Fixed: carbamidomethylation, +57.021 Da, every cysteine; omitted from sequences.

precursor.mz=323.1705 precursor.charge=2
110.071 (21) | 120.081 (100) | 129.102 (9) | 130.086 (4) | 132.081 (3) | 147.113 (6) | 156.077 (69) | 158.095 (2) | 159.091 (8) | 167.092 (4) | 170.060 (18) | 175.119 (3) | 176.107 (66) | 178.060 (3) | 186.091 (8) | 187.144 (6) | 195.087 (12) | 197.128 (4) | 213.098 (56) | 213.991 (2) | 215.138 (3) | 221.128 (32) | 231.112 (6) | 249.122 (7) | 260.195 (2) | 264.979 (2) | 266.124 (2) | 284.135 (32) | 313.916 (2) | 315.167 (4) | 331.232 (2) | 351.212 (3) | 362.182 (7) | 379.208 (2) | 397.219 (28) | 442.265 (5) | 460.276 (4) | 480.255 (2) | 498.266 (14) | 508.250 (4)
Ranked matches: {"FTLAGH": 0.99}
PTMs: none
Calculated mass: 644.3282 Da
Precursor mass error: -2.7 ppm
Matched intensity: 70%
Organism: Homo sapiens
Precursor neutral mass: 644.326 Da
Residues the ladder does not order: none
Fragment assignments:
- imm F, 120.08
- y1+, 156.08
- y2+, 213.10
- a2+, 221.13
- y3+, 284.14
- y4+, 397.22
- imm H, 110.07
- y5+, 498.27
- y2-H2O+, 195.09
- b2+, 249.12
- b2-H2O+, 231.11
- int. TL-CO, 187.14
- int. TL-H2O, 197.13
- int. TL, 215.14
- y5-H2O+, 480.26
- y4-H2O+, 379.21
- y3-H2O+, 266.12

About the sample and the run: The sample under study is from Homo sapiens. Fragmentation method: HCD.